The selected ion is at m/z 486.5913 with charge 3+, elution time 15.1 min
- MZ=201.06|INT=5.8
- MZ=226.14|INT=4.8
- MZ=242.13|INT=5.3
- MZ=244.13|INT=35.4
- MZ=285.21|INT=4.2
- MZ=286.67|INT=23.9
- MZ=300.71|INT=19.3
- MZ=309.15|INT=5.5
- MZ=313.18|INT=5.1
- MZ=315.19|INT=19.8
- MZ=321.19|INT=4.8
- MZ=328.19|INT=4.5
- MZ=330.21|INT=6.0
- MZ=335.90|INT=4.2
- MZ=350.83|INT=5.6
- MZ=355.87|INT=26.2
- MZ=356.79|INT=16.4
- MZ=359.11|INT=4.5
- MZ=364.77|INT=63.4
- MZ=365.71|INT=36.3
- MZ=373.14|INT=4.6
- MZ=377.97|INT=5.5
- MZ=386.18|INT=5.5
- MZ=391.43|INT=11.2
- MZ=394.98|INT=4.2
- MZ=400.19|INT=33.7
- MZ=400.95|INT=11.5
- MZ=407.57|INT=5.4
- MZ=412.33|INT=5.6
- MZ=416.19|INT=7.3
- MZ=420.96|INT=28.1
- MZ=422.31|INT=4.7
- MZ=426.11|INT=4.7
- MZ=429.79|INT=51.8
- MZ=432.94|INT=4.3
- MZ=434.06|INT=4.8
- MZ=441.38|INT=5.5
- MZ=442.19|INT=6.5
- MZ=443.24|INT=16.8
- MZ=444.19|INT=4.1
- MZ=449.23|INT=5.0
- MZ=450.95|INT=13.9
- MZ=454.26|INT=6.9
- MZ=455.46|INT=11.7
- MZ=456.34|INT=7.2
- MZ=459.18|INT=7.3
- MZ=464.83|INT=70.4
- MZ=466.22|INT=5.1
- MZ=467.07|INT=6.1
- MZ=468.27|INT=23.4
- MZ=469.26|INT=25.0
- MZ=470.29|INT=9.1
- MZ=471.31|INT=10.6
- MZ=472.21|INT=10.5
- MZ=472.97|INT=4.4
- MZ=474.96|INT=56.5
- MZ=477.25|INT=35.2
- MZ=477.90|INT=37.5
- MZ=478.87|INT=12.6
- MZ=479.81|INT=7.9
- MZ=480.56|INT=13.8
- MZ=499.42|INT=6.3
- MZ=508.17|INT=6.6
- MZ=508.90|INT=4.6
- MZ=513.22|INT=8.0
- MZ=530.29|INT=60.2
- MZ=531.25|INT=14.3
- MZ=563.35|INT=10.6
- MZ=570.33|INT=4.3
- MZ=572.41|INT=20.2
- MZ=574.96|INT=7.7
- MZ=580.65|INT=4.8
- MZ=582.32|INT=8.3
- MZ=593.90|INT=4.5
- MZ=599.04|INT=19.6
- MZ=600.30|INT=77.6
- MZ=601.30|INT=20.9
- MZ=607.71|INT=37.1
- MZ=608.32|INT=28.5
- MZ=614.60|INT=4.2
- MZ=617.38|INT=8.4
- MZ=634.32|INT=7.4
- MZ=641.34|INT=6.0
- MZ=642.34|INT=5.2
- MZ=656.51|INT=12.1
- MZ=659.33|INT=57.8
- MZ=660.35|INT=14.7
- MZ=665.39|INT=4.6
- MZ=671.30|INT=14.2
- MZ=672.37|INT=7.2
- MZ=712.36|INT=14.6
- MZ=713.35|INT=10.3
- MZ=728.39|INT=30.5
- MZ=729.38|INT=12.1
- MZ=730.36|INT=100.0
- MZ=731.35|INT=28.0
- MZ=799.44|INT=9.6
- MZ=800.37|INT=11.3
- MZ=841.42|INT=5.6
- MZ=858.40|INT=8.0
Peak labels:
y2 +PK	244.13
y3 +A	315.19
y4 +Q	443.24
y5 +S	530.29
y6 +E	659.33
y7 +A	730.36
y8 +Q	858.40
y8++	429.79
y13++	665.39
b4	416.19
b6 +AL	600.30
b6++	300.71
b7 +Q	728.39
b7++	364.77
b8 +A	799.44
b8++	400.19
b9++ +E	464.83
b11++ +SQ	572.41
b12++ +A	607.71
y2-H2O	226.14
y6-H2O	641.34
y7-H2O	712.36
b5-H2O	469.26
b6-H2O	582.32
b7-H2O++	355.87
b11-H2O++	563.35
b13++ or y13-H2O++	656.51
precursor-H2O+++	480.56
y4 isotope	444.19
b5-H2O isotope	470.29
y5 isotope	531.25
b6 isotope	601.30
y6 isotope	660.35
b7 isotope	729.38
y7 isotope	731.35
Proposed sequence: KTGEALQAESQAPK (confident, 99%)
Elemental formula: C61H104N18O23; Mass error: -0.1 ppm; Intensity explained: 58%; Bond coverage: 9 of 13; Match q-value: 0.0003; Stretches of unproven order: T2-E4, A5-L6, P13-K14

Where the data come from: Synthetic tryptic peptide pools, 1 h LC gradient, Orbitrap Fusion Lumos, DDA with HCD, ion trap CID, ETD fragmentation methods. Sample conditions: run type: standard; material: synthetic tryptic peptide pool. Fragment ions were generated by CID. Fragment tolerance: 0.5 m/z. The sample consists of synthetic peptides.